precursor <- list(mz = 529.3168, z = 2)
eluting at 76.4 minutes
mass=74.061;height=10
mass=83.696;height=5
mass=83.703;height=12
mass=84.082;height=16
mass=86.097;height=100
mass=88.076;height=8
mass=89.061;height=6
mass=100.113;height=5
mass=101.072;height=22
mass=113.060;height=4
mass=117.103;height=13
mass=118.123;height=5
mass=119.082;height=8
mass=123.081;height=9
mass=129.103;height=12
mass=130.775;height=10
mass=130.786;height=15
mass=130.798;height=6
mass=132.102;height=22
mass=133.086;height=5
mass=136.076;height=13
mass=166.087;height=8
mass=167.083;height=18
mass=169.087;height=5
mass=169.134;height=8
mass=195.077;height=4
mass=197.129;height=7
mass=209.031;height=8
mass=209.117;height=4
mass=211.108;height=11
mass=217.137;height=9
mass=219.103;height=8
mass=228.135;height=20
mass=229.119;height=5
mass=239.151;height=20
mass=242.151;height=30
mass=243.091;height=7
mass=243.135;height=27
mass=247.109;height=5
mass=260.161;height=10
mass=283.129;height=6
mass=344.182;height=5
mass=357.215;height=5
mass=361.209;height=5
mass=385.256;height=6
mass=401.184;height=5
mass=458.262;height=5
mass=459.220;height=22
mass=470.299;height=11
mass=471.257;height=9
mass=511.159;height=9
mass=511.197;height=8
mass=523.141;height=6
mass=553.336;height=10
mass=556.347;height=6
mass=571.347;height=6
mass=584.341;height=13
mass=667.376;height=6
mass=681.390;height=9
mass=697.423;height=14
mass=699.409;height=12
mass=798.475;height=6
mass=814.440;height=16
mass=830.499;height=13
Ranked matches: {"VQKDILTQL": "very strong, 99%"}
Precursor mass error: +1.1 ppm
Matched intensity: 48%
Cleavages seen: 6 of 8
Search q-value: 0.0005
Source protein: RecQ-like DNA helicase BLM (BLM, P54132)
Measured neutral mass: 1056.619 Da
Residues whose order the peaks leave open: V1-Q2, K3-D4
Marked peaks: 132.102 y(1), 260.161 y(2), 361.209 y(3), 830.499 y(7), 228.135 b(2), 471.257 b(4), 584.341 b(5), 697.423 b(6), 798.475 b(7), 242.151 y(2)-H2O, 243.135 y(2)-NH3, 344.182 y(3)-NH3, 211.108 b(2)-NH3, 556.347 a(5), 357.215 internal KDI, 470.299 internal KDIL, 74.061 imm. T, 84.082 imm. K-NH3, 86.097 imm. L/I, 101.072 imm. Q

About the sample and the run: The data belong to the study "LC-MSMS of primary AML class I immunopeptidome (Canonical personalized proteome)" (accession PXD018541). Taxonomy: Homo sapiens. Sample details: material: leukemic blasts; clinical group: acute myeloid leukemia; extract: MHC class I peptides. The peptides under study were measured in the absence of a protease digestion step. Spectra were acquired on Q Exactive HF.